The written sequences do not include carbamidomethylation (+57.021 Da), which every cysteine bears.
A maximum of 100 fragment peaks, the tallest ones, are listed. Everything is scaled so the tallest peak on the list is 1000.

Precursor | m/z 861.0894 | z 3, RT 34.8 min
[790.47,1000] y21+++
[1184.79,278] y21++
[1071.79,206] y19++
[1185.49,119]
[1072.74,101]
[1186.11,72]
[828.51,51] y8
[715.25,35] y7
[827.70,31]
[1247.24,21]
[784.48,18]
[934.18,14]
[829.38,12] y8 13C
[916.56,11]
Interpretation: VNPEPNVIHIM(ox)GCYILGNPNGEK (0.60)
Measured neutral mass: 2580.246 Da

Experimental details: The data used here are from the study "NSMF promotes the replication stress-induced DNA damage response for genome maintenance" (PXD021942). The sample material stems from Homo sapiens. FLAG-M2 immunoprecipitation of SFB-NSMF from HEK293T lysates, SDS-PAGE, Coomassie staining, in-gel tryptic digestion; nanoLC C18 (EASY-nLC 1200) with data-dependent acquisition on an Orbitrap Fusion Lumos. Sample conditions: strain: HEK293T; material: cell lysate; extract: FLAG-M2 immunoprecipitation, in-gel digest. The protease here was trypsin. Recorded with CID fragmentation (instrument: Orbitrap Fusion Lumos). MS2 resolution: low (0.5 m/z tolerance).